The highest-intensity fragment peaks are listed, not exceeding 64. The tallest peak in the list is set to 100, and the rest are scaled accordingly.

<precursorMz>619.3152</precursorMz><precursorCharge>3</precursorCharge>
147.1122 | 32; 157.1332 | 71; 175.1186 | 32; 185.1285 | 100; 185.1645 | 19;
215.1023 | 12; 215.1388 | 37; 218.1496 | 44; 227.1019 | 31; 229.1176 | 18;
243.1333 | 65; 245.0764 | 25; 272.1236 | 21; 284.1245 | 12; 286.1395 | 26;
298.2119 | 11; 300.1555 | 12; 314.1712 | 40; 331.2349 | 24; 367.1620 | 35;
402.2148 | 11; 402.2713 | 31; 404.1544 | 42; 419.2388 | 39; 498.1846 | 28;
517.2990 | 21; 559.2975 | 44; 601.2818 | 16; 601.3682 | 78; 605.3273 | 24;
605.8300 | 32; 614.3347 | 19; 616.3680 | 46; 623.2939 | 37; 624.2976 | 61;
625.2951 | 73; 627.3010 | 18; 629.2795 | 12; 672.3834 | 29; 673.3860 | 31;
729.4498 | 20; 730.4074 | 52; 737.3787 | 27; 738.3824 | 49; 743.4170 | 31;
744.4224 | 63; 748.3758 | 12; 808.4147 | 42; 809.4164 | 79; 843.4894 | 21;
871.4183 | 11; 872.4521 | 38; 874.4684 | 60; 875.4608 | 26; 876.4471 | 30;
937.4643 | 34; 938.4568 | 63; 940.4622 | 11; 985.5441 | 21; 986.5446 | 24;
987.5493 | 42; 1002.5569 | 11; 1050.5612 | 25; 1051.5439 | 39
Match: EDVDGLPEGTLEGAAALAK, confident
PTMs: none | Calculated mass: 1854.9211 Da | Backbone bonds with an ion: 9 of 18 | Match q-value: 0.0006 | From protein: Peptidyl-dipeptidase (dcp, Q6MII6) | Position in protein: 191-209 | Measured neutral mass: 1854.924 Da
Annotation: 147.11 y1; 218.15 y2; 245.08 b2; 331.23 y3; 402.27 y4; 498.18 b5-18; 601.28 a6; 601.37 y7; 605.33 y13-18^2+; 605.83 y13-17^2+; 614.33 y13^2+; 629.28 b6; 730.41 y8; 748.38 y16-17^2+; 843.49 y9

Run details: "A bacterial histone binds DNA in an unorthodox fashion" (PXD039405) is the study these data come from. Cleaved with trypsin. For these spectra the fragmentation method was HCD.